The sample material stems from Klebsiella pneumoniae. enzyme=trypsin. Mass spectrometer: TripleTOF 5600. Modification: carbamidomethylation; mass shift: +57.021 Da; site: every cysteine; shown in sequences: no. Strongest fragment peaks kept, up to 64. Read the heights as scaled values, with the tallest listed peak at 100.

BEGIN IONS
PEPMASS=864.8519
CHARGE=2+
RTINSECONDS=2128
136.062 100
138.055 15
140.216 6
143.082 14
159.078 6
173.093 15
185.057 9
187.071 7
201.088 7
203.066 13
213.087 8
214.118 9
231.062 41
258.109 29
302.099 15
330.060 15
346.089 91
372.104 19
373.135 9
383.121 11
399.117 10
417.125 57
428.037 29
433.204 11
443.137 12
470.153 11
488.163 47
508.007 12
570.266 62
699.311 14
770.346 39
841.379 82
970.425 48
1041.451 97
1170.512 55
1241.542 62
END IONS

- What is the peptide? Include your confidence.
  DDDAAAEAEAAEHREE
Probability: 0.99
Other possibilities: none in contention

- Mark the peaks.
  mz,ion
1041.45,y9
346.09,b3
841.38,y7
1241.54,y11
570.27,y4
417.13,b4
1170.51,y10
970.43,y8
488.16,b5
231.06,b2
770.35,y6
258.11,internal DAA
302.10,internal DDA
173.09,internal AE-CO
699.31,y5
143.08,internal AA
203.07,a2
433.20,y3
470.15,b5-H2O
399.12,b4-H2O
373.14,internal DDAA
214.12,internal AAA
201.09,internal AE
187.07,internal DA
159.08,internal DA-CO

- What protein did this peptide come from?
  Sec-independent protein translocase protein TatC (tatC, A0A378FWS3), residues 244 to 259 (shared; other genes: 1).

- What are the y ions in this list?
  y3, y4, y5, y6, y7, y8, y9, y10 and y11.